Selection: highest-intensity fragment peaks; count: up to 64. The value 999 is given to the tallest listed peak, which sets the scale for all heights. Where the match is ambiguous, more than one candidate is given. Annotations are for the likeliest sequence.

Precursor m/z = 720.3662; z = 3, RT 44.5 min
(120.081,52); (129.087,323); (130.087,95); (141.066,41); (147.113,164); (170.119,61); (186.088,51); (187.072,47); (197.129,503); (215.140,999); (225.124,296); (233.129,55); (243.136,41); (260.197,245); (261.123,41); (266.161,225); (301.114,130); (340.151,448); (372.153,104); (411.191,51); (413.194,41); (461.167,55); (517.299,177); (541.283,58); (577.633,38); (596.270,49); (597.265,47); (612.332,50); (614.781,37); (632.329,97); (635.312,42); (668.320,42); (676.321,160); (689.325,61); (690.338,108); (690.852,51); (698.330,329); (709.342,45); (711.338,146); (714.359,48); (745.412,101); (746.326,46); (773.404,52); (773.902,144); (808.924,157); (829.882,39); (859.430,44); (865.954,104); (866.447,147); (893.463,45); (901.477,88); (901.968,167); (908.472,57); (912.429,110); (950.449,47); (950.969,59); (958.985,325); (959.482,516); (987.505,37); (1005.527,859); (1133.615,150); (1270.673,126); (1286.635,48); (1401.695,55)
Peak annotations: 147.113 [y(1) +K] | 260.197 [y(2) +I] | 517.299 [y(4) +EQ] | 632.329 [y(5) +D] | 745.412 [y(6) +L] | 908.472 [y(7) +Y] | 1005.527 [y(8) +P] | 1133.615 [y(9) +K] | 1270.673 [y(10) +H] | 773.404 [y(12)^2+ +FQ] | 808.924 [y(13)^2+ +A] | 865.954 [y(14)^2+ +N] | 901.477 [y(15)^2+ +A] | 958.985 [y(16)^2+ +D] | 243.136 [b(2) +EI] | 950.449 [b(16)^2+] | 130.087 [y(1)-NH3] | 987.505 [y(8)-H2O] | 225.124 [b(2)-H2O] | 340.151 [b(3)-H2O] | 411.191 [b(4)-H2O] | 596.270 [b(6)-H2O] | 215.140 [a(2)] | 714.359 [prec-H2O^3+] | 186.088 [internal AN] | 187.072 [internal DA] | 233.129 [internal PY-CO] | 261.123 [internal PY] | 266.161 [internal HK] | 301.114 [internal DAN] | 372.153 [internal DANA] | 413.194 [internal FQH] | 120.081 [immonium F] | 959.482 [y(16)^2+ isotope]
First choice: EIDANAFQHKPYLDEQIK 99%
PTMs: none
Mass error: +3.4 ppm
Intensity explained: 66%
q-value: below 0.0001
Protein's organism: Brucella abortus
Precursor neutral mass: 2158.077 Da
Residues whose order the peaks leave open: E1-I2, F7-Q8, E15-Q16

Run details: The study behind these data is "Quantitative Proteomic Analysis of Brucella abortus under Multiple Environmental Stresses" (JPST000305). The specimen is from Brucella abortus. Recorded for this sample: strain: 104-M; material: cells. The proteins underwent trypsin digestion. The instrument in this experiment was Q Exactive.